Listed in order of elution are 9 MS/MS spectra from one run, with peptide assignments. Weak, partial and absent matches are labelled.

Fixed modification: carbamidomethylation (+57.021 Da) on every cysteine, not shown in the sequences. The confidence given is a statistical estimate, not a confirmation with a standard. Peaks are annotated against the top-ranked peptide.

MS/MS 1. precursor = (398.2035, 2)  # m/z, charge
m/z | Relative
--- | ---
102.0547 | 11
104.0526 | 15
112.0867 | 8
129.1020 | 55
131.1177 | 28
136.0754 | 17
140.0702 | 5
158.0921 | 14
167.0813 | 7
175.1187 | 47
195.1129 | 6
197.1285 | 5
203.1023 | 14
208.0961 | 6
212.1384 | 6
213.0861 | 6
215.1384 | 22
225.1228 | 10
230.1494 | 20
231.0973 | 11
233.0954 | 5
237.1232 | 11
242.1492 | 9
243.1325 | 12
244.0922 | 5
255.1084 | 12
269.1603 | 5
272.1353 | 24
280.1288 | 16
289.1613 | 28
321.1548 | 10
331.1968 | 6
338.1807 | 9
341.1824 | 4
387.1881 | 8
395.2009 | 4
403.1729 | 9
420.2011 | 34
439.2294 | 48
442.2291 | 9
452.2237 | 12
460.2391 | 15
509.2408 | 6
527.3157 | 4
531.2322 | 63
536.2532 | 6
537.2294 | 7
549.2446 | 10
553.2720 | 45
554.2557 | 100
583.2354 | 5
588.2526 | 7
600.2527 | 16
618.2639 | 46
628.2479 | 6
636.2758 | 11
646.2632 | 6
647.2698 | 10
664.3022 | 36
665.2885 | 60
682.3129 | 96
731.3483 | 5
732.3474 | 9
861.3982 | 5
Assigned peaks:
- Imm-E, 102.05
- Imm-R-NH3, 112.09
- Imm-Y, 136.08
- y1-NH3, 158.09
- y1, 175.12
- a2, 215.14
- b2-H2O, 225.12
- b2, 243.13
- y3-NH3, 272.14
- y3, 289.16
- y4, 452.22
- y5, 553.27
- y6-H2O, 664.30
- y6-NH3, 665.29
- y6, 682.31
Best candidate: IETYGGR (secure)
PTMs: none | Bonds covered: 5 of 6 | Measured neutral mass: 794.392 Da

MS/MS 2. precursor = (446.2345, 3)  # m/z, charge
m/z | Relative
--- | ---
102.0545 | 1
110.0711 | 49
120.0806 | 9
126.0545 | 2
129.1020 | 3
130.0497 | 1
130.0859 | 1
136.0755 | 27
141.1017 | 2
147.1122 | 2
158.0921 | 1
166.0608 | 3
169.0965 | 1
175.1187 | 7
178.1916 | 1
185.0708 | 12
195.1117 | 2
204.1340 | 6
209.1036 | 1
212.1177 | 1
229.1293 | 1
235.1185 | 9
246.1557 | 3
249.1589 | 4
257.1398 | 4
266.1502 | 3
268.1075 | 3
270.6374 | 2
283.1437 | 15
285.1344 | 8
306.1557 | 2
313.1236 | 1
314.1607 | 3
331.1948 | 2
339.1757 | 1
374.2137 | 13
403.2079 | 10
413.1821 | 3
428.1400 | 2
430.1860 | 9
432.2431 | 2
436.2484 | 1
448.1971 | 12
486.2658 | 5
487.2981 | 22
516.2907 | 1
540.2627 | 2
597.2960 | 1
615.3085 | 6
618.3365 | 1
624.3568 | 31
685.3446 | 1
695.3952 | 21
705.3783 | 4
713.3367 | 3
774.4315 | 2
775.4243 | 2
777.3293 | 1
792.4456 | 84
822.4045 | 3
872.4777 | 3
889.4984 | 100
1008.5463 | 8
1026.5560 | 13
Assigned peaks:
- Imm-H, 110.07
- Imm-F, 120.08
- Imm-Y, 136.08
- internal PA-CO, 141.10
- y1-NH3, 158.09
- internal PA, 169.10
- y1, 175.12
- internal PP, 195.11
- internal AH, 209.10
- y2-NH3, 229.13
- internal HP, 235.12
- y2, 246.16
- internal FH-CO, 257.14
- internal PPA, 266.15
- a2, 283.14
- internal FH, 285.13
- internal PAH, 306.16
- y3, 374.21
- internal HPPA, 403.21
- b3-H2O, 430.19
- b3, 448.20
- y4, 487.30
- internal PPAHL, 516.29
- internal PAHLQA, 618.34
- y5, 624.36
- a6, 685.34
- y6, 695.40
- b6, 713.34
- y7-NH3, 775.42
- y7, 792.45
- y8-NH3, 872.48
- y8, 889.50
- y9, 1026.56
Best candidate: YFHPPAHLQAR (secure)
PTMs: none | Bonds covered: 9 of 10 | Measured neutral mass: 1335.682 Da

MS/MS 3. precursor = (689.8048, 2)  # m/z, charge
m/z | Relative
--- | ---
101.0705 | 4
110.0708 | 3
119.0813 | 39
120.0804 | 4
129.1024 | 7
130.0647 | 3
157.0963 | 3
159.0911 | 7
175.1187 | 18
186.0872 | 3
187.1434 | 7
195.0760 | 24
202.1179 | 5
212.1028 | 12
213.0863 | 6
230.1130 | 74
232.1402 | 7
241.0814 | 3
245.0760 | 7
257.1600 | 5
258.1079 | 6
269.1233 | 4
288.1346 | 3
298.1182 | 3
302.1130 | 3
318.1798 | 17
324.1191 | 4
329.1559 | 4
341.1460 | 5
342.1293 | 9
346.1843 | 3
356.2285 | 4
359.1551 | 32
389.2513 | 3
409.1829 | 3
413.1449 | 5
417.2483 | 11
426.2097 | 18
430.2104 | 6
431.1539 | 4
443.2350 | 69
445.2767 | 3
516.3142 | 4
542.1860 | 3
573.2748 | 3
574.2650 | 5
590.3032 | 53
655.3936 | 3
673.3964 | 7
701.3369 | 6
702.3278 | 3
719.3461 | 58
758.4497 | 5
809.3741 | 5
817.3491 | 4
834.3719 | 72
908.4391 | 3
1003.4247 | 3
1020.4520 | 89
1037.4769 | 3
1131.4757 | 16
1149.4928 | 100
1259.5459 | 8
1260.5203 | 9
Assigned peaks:
- Imm-Q, 101.07
- Imm-F, 120.08
- Imm-W, 159.09
- y1, 175.12
- a2, 202.12
- b2-H2O, 212.10
- b2-NH3, 213.09
- b2, 230.11
- y2, 232.14
- internal DE, 245.08
- internal QE, 258.11
- internal PNG, 269.12
- internal WD, 302.11
- y3-NH3, 329.16
- b3-H2O, 341.15
- b3-NH3, 342.13
- y3, 346.18
- b3, 359.16
- internal EWD-H2O, 413.14
- y4-NH3, 426.21
- internal EWD, 431.15
- y4, 443.24
- y5-NH3, 573.27
- y5, 590.30
- y6-H2O, 701.34
- y6, 719.35
- y7-NH3, 817.35
- y7, 834.37
- y8-NH3, 1003.42
- y8, 1020.45
- y9-H2O, 1131.48
- y9, 1149.49
- y10-H2O, 1259.55
- y10-NH3, 1260.52
Best candidate: TQEWDEFPNGR (secure)
PTMs: none | Bonds covered: 9 of 10 | Measured neutral mass: 1377.595 Da

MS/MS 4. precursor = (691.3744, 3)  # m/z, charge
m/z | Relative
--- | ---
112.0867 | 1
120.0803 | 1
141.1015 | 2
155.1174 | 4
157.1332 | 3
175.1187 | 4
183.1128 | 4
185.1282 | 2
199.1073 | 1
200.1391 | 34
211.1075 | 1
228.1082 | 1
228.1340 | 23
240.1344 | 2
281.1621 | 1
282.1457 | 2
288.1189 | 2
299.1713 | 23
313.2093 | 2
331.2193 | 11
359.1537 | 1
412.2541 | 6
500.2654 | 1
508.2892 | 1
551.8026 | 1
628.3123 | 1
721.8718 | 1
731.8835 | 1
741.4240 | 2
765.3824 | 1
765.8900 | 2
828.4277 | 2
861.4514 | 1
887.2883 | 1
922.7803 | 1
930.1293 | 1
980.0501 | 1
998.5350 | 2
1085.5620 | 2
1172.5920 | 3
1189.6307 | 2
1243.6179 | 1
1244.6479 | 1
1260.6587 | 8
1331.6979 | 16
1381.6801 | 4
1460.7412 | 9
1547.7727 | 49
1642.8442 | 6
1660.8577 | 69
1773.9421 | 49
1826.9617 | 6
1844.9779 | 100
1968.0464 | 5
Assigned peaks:
- Imm-R-NH3, 112.09
- internal IA-CO, 157.13
- y1, 175.12
- internal IA, 185.13
- a2, 200.14
- b2-NH3, 211.11
- b2, 228.13
- b3-H2O, 281.16
- b3-NH3, 282.15
- internal SEA, 288.12
- b3, 299.17
- y2-H2O, 313.21
- y2, 331.22
- internal SEAA, 359.15
- b4, 412.25
- y9 2+, 508.29
- y10 2+, 551.80
- y5-NH3, 628.31
- y14-H2O 2+, 721.87
- y15-H2O 2+, 765.38
- y15-H2O 2+ isotope, 765.89
- y7-NH3, 828.43
- y9-NH3, 998.54
- y10-NH3, 1085.56
- y11-NH3, 1172.59
- y11, 1189.63
- y12, 1260.66
- y13, 1331.70
- y14, 1460.74
- y15, 1547.77
- y16-H2O, 1642.84
- y16, 1660.86
- y17, 1773.94
- y18-H2O, 1826.96
- y18, 1844.98
Best candidate: NIAIISEAASSGISLQADRR (secure)
PTMs: none | Bonds covered: 12 of 19 | Measured neutral mass: 2071.101 Da

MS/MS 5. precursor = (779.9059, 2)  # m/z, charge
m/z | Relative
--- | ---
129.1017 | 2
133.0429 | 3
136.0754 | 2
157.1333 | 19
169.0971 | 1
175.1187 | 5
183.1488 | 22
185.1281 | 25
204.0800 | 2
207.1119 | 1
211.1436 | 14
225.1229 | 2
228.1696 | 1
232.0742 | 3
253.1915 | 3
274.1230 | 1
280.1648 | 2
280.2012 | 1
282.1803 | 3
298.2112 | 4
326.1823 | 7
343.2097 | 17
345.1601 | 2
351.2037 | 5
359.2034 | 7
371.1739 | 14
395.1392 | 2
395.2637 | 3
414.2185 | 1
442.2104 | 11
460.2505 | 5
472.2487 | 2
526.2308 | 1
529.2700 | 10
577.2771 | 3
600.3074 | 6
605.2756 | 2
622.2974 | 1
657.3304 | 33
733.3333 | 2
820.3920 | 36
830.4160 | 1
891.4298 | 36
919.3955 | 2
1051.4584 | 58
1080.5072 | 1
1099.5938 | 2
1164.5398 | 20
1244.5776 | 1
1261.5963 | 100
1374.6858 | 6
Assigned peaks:
- Imm-C(cam), 133.04
- Imm-Y, 136.08
- a2, 157.13
- internal PA, 169.10
- y1, 175.12
- internal LP-CO, 183.15
- b2, 185.13
- internal CA-CO, 204.08
- internal LP, 211.14
- internal CA, 232.07
- internal LC, 274.12
- b3-H2O, 280.20
- b3, 298.21
- y3-NH3, 326.18
- y3, 343.21
- internal LCA, 345.16
- internal PLC, 371.17
- internal CAY, 395.14
- b4, 395.26
- internal PLCA, 442.21
- y4, 472.25
- y10 2+, 526.23
- y5, 529.27
- y6, 600.31
- internal PLCAY, 605.28
- y12-H2O 2+, 622.30
- y7, 657.33
- y8, 820.39
- y9, 891.43
- y10, 1051.46
- y11, 1164.54
- y12-NH3, 1244.58
- y12, 1261.60
- y13, 1374.69
Best candidate: ALLPLCAYGAGEPAR (secure)
PTMs: only the fixed ones | Bonds covered: 12 of 14 | Measured neutral mass: 1557.797 Da

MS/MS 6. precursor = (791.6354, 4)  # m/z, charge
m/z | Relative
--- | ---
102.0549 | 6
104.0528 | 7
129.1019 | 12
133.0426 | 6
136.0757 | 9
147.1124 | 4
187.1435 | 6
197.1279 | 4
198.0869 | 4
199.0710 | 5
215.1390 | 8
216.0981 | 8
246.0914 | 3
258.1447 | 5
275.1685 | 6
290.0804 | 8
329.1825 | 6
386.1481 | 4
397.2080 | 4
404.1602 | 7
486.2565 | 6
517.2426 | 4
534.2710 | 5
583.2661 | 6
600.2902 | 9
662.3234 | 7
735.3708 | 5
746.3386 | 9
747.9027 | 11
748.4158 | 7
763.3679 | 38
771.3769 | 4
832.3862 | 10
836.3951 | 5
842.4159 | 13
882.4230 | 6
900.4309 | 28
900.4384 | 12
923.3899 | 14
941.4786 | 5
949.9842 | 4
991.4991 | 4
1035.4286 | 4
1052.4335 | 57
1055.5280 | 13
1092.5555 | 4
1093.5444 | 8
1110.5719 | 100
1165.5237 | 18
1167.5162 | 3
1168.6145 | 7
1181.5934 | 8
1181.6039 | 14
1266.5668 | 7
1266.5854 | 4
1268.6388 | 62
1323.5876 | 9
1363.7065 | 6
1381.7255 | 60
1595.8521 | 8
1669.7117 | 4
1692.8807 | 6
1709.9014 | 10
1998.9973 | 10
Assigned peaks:
- Imm-E, 102.05
- Imm-M, 104.05
- y1-H2O, 129.10
- Imm-C(cam), 133.04
- Imm-Y, 136.08
- y1, 147.11
- internal IT-CO, 187.14
- internal IT-H2O, 197.13
- internal NT-H2O, 198.09
- internal IT, 215.14
- internal NT, 216.10
- internal MN, 246.09
- y2-NH3, 258.14
- y2, 275.17
- internal CE, 290.08
- internal NTL, 329.18
- internal TGMN, 404.16
- b4, 486.26
- y4-NH3, 517.24
- y4, 534.27
- b9 2+, 583.27
- b5, 600.29
- y5, 662.32
- a6, 735.37
- b6-NH3, 746.34
- y13 2+, 747.90
- b6, 763.37
- y7-H2O, 882.42
- y7, 900.44
- b7, 923.39
- y18-NH3 2+, 991.50
- b8, 1052.43
- y9-H2O, 1092.56
- y9-NH3, 1093.54
- y9, 1110.57
- b9, 1165.52
- y10, 1181.60
- b10, 1266.57
- y11, 1268.64
- b11, 1323.59
- y12-H2O, 1363.71
- y12, 1381.73
- y14, 1595.85
- b14, 1669.71
- y15-NH3, 1692.88
- y15, 1709.90
- y18, 1999.00
Best candidate: KLEDNYCEITGMNTLLSAPIHTQMQQK (secure)
PTMs: only the fixed ones | Bonds covered: 20 of 26 | Measured neutral mass: 3162.512 Da

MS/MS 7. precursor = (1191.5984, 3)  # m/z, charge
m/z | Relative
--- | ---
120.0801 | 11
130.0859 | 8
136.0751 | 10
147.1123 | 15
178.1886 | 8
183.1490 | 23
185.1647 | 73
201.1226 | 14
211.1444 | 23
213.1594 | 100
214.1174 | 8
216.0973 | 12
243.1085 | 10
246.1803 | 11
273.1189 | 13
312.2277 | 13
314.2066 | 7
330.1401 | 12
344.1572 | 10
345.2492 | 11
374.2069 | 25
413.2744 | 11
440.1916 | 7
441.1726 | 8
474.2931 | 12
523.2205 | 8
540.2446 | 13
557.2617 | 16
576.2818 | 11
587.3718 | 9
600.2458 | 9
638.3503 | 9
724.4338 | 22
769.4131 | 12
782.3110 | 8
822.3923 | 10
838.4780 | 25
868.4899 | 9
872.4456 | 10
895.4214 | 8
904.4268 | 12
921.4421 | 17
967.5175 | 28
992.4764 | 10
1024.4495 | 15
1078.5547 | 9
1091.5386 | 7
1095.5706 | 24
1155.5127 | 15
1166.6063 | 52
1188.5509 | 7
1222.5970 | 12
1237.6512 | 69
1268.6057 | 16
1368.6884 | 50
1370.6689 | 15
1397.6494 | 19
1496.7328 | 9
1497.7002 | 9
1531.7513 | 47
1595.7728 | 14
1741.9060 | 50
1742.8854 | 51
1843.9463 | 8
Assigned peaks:
- Imm-F, 120.08
- y1-NH3, 130.09
- Imm-Y, 136.08
- y1, 147.11
- internal PL-CO, 183.15
- a2, 185.16
- internal VT, 201.12
- internal PL, 211.14
- b2, 213.16
- internal NV, 214.12
- internal TN, 216.10
- internal QN, 243.11
- y2, 246.18
- internal TNG, 273.12
- b3, 312.23
- internal LVT, 314.21
- internal SQN, 330.14
- internal QSQ, 344.16
- y3, 345.25
- internal PLY, 374.21
- b4, 413.27
- y4, 474.29
- y5, 587.37
- b7-NH3, 638.35
- y6, 724.43
- b8, 769.41
- y7, 838.48
- b9, 868.49
- y8, 967.52
- y9-NH3, 1078.55
- y9, 1095.57
- y10, 1166.61
- y11, 1237.65
Best candidate: VLVTNGANVNAQSQNGFTPLYM[Oxidation]AAQENHLEVVK (uncertain) / VLVTNGANVNAQSQNGFTP[Oxidation]LYMAAQENHLEVVK (uncertain)
Measured neutral mass: 3571.773 Da

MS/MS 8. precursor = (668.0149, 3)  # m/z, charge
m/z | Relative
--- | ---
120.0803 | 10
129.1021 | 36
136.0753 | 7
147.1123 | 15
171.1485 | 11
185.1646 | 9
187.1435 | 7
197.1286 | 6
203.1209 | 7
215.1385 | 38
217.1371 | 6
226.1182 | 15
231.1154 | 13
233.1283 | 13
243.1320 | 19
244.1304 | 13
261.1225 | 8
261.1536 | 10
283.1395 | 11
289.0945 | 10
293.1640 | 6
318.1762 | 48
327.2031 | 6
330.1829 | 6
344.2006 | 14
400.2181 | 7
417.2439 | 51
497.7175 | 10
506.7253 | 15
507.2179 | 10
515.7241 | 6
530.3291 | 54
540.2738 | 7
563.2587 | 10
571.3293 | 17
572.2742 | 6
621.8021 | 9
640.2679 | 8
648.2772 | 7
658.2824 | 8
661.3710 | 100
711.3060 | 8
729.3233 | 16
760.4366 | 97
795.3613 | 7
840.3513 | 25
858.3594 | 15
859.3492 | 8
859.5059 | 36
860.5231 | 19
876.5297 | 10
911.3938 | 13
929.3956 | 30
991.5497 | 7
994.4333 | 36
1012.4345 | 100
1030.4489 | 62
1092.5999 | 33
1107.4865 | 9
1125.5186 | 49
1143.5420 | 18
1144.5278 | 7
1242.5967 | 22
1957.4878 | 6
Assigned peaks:
- y1-H2O, 129.10
- Imm-Y, 136.08
- y1, 147.11
- internal VM-CO, 203.12
- a2, 215.14
- internal VM, 231.12
- b2, 243.13
- y2-NH3, 244.13
- y2, 261.15
- y3, 318.18
- internal VVM, 330.18
- internal VML, 344.20
- y4-NH3, 400.22
- y4, 417.24
- b9-H2O 2+, 506.73
- b9 2+, 515.72
- y5, 530.33
- b10-H2O 2+, 563.26
- b10 2+, 572.27
- b11 2+, 621.80
- b5-H2O, 640.27
- b5, 658.28
- y6, 661.37
- b6-H2O, 711.31
- b6, 729.32
- y7, 760.44
- b7-H2O, 840.35
- b7, 858.36
- y8, 859.51
- b8-H2O, 911.39
- b8, 929.40
- b9-H2O, 1012.43
- b9, 1030.45
- b10-H2O, 1125.52
- b11, 1242.60
Best candidate: ELYDHAEATIVVMLVGNK (secure)
PTMs: none | Bonds covered: 14 of 17 | Measured neutral mass: 2001.023 Da

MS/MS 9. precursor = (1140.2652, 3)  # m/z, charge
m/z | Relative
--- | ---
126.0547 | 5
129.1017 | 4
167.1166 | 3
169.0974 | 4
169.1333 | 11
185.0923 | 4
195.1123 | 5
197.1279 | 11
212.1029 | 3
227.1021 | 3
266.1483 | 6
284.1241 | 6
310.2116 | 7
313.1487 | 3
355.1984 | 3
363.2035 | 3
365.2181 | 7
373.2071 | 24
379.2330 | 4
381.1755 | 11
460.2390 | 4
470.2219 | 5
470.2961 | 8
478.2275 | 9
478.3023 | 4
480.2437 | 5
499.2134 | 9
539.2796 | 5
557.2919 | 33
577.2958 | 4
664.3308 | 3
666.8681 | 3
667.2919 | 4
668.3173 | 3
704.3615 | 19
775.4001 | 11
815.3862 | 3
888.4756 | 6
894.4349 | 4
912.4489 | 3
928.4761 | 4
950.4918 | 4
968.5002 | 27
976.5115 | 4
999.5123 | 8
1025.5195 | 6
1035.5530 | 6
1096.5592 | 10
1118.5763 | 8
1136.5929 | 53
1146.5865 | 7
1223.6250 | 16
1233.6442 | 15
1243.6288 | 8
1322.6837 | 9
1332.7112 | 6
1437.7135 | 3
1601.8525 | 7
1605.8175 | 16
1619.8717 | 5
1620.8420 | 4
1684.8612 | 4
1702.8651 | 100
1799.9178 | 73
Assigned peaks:
- y1-H2O, 129.10
- internal PP-CO, 167.12
- internal PA, 169.10
- b3-H2O 2+, 169.13
- internal SP, 185.09
- internal PP, 195.11
- internal PV, 197.13
- internal PN, 212.10
- internal EP, 227.10
- internal PAP, 266.15
- internal GEP, 284.12
- internal PVL, 310.21
- internal PNT, 313.15
- y3-H2O, 355.20
- internal PPPA, 363.20
- internal PAPV, 365.22
- y3, 373.21
- internal PPAD, 381.18
- y4, 460.24
- internal PADVS, 470.22
- b4, 470.30
- internal PPPAD, 478.23
- internal PAPVL, 478.30
- internal PPADV, 480.24
- internal PNTGE, 499.21
- y5-H2O, 539.28
- y5, 557.29
- internal PPPADV, 577.30
- b13 2+, 666.87
- y6, 704.36
- y7, 775.40
- y8, 888.48
- b9-H2O, 950.49
- b9, 968.50
- y9, 1035.55
- b11-H2O, 1118.58
- b11, 1136.59
- y11, 1223.63
- b12, 1233.64
- y12, 1322.68
- b13, 1332.71
- y13, 1437.71
- b16-H2O, 1601.85
- y15, 1605.82
- b16, 1619.87
- y16-H2O, 1684.86
- y16, 1702.87
- y17, 1799.92
Best candidate: KILDPNTGEPAPVLSSPPPADVSTFLAFPSPEK (secure)
PTMs: none | Bonds covered: 18 of 32 | Measured neutral mass: 3417.774 Da

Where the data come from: The digesting enzyme was trypsin. Source instrument: Orbitrap Fusion Lumos.